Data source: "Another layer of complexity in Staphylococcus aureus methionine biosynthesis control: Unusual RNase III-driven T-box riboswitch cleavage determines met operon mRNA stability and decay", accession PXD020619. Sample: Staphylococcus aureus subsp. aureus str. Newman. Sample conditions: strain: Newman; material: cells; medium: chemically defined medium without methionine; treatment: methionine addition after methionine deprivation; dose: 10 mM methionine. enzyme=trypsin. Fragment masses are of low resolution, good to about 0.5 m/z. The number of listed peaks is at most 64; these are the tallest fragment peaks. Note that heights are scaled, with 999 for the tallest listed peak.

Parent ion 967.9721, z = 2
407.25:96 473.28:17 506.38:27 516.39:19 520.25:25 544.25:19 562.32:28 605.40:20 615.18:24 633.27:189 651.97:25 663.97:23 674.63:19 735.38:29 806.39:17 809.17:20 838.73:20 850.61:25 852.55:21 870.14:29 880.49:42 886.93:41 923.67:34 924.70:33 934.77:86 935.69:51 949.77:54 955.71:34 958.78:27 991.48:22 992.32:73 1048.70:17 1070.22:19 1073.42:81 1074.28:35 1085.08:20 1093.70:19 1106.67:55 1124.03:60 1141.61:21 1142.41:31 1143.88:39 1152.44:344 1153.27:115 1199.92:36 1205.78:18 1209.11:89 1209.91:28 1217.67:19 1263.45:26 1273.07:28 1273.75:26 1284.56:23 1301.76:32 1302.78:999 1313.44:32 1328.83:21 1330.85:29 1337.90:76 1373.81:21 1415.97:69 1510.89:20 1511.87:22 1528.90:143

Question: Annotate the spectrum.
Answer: y3 +PYK (407.25); y4 +V (506.38); y6 +ND (735.38); y9 +EEL (1106.67); y11 +PV (1302.78); y11++ (651.97); y12 +L (1415.97); b5 (520.25); b6 +L (633.27); b14 (1528.90); b14-H2O (1510.89); b14-NH3 (1511.87); a6 (605.40)

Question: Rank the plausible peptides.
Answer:
* ADFDALPVEELNDVPYK	99%

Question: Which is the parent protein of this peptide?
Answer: Peptidase M20 dimerisation domain-containing protein (NWMN_0511, A0A0H3K762), residues 79 to 95.

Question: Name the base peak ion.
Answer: That's y11 at m/z 1302.78, in other words the last 11 residues (PVEELNDVPYK), charge 1+.